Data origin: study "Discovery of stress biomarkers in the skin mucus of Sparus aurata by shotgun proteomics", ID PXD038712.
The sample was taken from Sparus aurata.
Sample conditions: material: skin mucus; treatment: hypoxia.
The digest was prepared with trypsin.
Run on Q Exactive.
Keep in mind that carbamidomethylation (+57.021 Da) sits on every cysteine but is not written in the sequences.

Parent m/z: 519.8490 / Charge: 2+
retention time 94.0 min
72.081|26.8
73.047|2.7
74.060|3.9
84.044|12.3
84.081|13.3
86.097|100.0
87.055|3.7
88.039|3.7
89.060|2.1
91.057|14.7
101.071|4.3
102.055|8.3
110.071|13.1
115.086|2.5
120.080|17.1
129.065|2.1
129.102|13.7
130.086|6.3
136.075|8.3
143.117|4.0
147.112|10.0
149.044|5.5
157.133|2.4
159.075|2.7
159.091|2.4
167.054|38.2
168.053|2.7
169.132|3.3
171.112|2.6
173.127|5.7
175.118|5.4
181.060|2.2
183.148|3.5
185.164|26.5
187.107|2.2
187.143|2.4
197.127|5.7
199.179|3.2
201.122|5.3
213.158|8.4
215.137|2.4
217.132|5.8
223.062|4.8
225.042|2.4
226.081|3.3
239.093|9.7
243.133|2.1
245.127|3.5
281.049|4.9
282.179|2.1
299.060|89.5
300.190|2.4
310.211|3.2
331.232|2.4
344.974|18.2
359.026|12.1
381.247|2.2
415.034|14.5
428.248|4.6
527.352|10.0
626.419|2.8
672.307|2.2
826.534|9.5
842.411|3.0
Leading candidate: IVSIVPVIAK
Conf.: high
Modified residues: none
Formula: C50H91N11O12
Calculated mass: 1037.6849 Da
Error: -1.4 ppm
Matched intensity: 39%
Bond coverage: 6 of 9
Source protein: Septin 12 (septin12, A0A671VQX8)
Organism: Sparus aurata
Neutral mass: 1037.683 Da
Residues whose order the peaks leave open: I1-V2, P6-V7, I8-A9
Interpreted peaks:
L/I immonium: 86.097
V immonium: 72.081
a2: 185.164
y1-H2O: 129.102
K-NH3 immonium: 84.081
y1: 147.112
y5: 527.352
y8: 826.534
b2: 213.158
y1-NH3: 130.086
y2-NH3: 201.122
internal-IVP: 310.211
y6: 626.419
b3: 300.190
y3: 331.232
internal-PVIA: 381.247
b3-H2O: 282.179